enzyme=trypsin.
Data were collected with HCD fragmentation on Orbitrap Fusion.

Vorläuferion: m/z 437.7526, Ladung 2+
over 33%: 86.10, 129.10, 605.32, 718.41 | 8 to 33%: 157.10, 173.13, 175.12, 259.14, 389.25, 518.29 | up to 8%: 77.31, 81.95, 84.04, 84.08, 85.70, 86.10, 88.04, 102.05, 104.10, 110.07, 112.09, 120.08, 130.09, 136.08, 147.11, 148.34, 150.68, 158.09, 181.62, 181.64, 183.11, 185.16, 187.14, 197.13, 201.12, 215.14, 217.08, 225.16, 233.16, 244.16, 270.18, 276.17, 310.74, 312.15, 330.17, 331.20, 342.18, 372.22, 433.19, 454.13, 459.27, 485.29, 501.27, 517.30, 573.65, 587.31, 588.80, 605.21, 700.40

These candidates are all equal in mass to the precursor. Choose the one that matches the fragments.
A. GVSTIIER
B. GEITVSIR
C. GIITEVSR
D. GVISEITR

Choose D, GVISEITR. Count of matched b and y ions: 4 for A, 3 for B, 2 for C and 8 for D.

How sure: confident
Annotation: {"175.12": "y1+", "276.17": "y2+", "389.25": "y3+", "518.29": "y4+", "605.32": "y5+", "718.41": "y6+", "157.10": "b2+", "270.18": "b3+", "158.09": "y1-NH3+", "259.14": "y2-NH3+", "372.22": "y3-NH3+", "501.27": "y4-NH3+", "587.31": "y5-H2O+", "129.10": "a2+", "173.13": "int(IS-CO)", "183.11": "int(IS-H2O)", "187.14": "int(IT-CO)", "197.13": "int(IT-H2O)", "201.12": "int(IS)", "215.14": "int(IT)", "217.08": "int(SE)", "312.15": "int(ISE-H2O)", "330.17": "int(ISE)", "84.04": "imm(E-H2O)", "86.10": "imm(L/I)", "102.05": "imm(E)", "112.09": "imm(R-NH3)"}